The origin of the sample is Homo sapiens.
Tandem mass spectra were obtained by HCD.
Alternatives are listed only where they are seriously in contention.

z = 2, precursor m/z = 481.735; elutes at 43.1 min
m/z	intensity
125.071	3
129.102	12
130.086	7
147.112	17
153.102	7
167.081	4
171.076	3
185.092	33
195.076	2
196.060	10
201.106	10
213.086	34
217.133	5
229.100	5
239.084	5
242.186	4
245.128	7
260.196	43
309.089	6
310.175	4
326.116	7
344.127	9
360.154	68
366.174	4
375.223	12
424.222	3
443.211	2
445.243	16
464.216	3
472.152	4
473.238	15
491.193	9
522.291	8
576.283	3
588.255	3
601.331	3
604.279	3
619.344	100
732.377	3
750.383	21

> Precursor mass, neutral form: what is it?
The calculation (m/z − 1.00728) × 2 returns 961.455 Da.

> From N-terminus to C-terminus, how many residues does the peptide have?
Length: 8 residues.

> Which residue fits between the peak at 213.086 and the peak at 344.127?
Difference 131.041, in line with methionine (M) (residue mass 131.040).

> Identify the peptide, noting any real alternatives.
DPMPFDIK - 0.99

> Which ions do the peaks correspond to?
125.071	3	unassigned
129.102	12	y1-H2O
130.086	7	y1-NH3
147.112	17	y1
153.102	7	unassigned
167.081	4	unassigned
171.076	3	unassigned
185.092	33	a2
195.076	2	b2-H2O
196.060	10	unassigned
201.106	10	int PM-CO
213.086	34	b2
217.133	5	int PF-CO
229.100	5	int PM
239.084	5	unassigned
242.186	4	y2-H2O
245.128	7	int PF
260.196	43	y2
309.089	6	unassigned
310.175	4	y5²⁺
326.116	7	b3-H2O
344.127	9	b3
360.154	68	int PFD
366.174	4	unassigned
375.223	12	y3
424.222	3	y7²⁺
443.211	2	unassigned
445.243	16	unassigned
464.216	3	unassigned
472.152	4	unassigned
473.238	15	int PFDI
491.193	9	int MPFD
522.291	8	y4
576.283	3	unassigned
588.255	3	unassigned
601.331	3	y5-H2O
604.279	3	unassigned
619.344	100	y5
732.377	3	y6-H2O
750.383	21	y6

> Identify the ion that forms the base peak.
Peak m/z 619.344 -> y5: the last 5 residues (PFDIK), charge 1+.

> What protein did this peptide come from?
Carbonyl reductase [NADPH] 3 (CBR3, O75828), residues 99 to 106.

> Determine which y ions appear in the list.
y1, y2, y3, y4, y5, y6 and y7.

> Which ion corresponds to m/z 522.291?
The ion y4 gives the peak at m/z 522.291; it corresponds to the last 4 residues (FDIK), charge 1+.